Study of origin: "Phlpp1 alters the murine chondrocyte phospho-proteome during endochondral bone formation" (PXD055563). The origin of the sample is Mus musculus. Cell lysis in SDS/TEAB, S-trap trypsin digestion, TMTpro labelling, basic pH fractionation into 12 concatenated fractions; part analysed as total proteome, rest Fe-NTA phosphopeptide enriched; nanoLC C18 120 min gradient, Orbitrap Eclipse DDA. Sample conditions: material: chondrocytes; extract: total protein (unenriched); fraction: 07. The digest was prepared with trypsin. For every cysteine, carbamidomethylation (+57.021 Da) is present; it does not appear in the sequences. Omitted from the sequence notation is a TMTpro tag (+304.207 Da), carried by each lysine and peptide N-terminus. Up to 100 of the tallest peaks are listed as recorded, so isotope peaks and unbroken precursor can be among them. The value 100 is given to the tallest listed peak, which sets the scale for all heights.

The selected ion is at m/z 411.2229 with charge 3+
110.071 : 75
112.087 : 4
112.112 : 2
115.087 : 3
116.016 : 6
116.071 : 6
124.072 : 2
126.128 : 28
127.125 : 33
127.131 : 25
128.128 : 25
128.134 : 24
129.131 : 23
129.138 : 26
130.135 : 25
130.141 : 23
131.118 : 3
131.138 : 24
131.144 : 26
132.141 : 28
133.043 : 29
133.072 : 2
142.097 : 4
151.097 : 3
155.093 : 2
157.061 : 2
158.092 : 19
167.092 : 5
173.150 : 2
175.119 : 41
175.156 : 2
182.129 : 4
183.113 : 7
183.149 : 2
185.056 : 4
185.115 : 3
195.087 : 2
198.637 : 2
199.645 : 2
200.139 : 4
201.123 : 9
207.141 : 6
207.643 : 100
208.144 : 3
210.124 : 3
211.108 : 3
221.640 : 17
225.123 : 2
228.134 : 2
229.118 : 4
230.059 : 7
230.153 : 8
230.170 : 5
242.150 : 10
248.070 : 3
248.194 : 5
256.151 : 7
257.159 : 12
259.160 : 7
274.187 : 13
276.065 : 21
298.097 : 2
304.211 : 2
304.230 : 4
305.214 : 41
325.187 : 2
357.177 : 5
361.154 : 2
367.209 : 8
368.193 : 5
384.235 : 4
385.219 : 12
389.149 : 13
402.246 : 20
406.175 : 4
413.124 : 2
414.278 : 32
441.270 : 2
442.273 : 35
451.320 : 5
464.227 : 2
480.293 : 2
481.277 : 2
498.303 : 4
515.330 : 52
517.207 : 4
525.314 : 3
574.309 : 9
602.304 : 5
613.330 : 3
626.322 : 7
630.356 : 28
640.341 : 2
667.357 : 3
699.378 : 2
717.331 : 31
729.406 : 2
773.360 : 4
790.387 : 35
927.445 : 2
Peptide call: HCDLQVR
Match confidence: confident
Calculated mass: 1230.6464 Da; Precursor mass error: +0.4 ppm; Intensity explained: 76%; Bond coverage: 6 of 6; From protein: Eukaryotic translation initiation factor 3 subunit A (Eif3a, P23116); Neutral mass: 1230.647 Da; Order not shown by the fragments: none
Fragment annotation: 110.07 -> imm. H, 515.33 -> y4, 305.21 -> whole tag, 175.12 -> y1, 442.27 -> b1, 790.39 -> y6, 127.13 -> reporter, 414.28 -> a1, 717.33 -> b3, 133.04 -> imm. C(cam), 126.13 -> reporter, 630.36 -> y5, 132.14 -> reporter, 129.14 -> reporter, 131.14 -> reporter, 127.13 -> reporter, 130.14 -> reporter, 128.13 -> reporter, 128.13 -> reporter, 131.14 -> reporter, 130.14 -> reporter, 129.13 -> reporter, 276.07 -> internal CD, 402.25 -> y3, 158.09 -> y1-NH3, 221.64 -> b1 2+, 274.19 -> y2, 389.15 -> internal CDL, 257.16 -> y2-NH3, 385.22 -> y3-NH3, 242.15 -> internal LQ, 201.12 -> internal DL-CO, 574.31 -> a2, 357.18 -> internal DLQ, 602.30 -> b2, 200.14 -> internal QV-CO, 229.12 -> internal DL, 498.30 -> y4-NH3, 517.21 -> internal CDLQ, 384.24 -> y3-H2O, 773.36 -> y6-NH3, 112.09 -> imm. R-NH3, 613.33 -> y5-NH3, 248.07 -> internal CD-CO, 228.13 -> internal QV